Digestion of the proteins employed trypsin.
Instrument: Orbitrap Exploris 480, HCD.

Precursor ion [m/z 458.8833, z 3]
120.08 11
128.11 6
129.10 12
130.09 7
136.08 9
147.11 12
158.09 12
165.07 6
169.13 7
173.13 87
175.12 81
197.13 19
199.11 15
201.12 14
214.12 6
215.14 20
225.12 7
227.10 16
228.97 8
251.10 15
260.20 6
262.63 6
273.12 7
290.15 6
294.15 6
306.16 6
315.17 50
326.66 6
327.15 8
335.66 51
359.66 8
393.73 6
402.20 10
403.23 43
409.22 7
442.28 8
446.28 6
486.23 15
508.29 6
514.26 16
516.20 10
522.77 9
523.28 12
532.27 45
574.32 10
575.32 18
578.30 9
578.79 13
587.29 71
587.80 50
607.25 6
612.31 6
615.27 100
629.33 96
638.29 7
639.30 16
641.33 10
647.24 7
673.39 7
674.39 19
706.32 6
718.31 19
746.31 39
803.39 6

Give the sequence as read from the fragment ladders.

The neutral mass of the precursor (m/z 458.8833, 3+) is 1373.628 Da.

Reading from the C-terminal end, the y series starts at water plus a proton (19.018):
y1 175.12: +156.10 = R
y2 290.15: +115.03 = D
y3 403.23: +113.08 = L/I
y4 532.27: +129.04 = E
y5 629.33: +97.06 = P
What is left from the last y ion to MH+: 745.31 = a stretch of undetermined residues

b ladder, starting at 1.007 for a proton, read from the N-terminus:
b 486.23: +485.22 = a stretch of undetermined residues
b 615.27: +129.04 = E
b 746.31: +131.04 = M

So far the sequence reads [gap 485.22]EMPELDR, with masses in place of the unread parts. Leu and Ile weigh the same, so both are written L.

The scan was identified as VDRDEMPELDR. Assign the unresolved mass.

485.22: VDRD, 485.223 by calculation
The peptide's calculated mass is 1373.625 Da.

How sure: 0.99
Peak annotations: [(158.09, "y1-NH3"), (175.12, "y1"), (199.11, "internal PE-CO"), (227.10, "internal PE"), (273.12, "y2-NH3"), (290.15, "y2"), (306.16, "y5-H2O++"), (315.17, "y5++"), (403.23, "y3"), (486.23, "b4"), (514.26, "y4-H2O"), (516.20, "internal DRDE"), (532.27, "y4"), (615.27, "b5"), (629.33, "y5"), (638.29, "y10++"), (746.31, "b6")]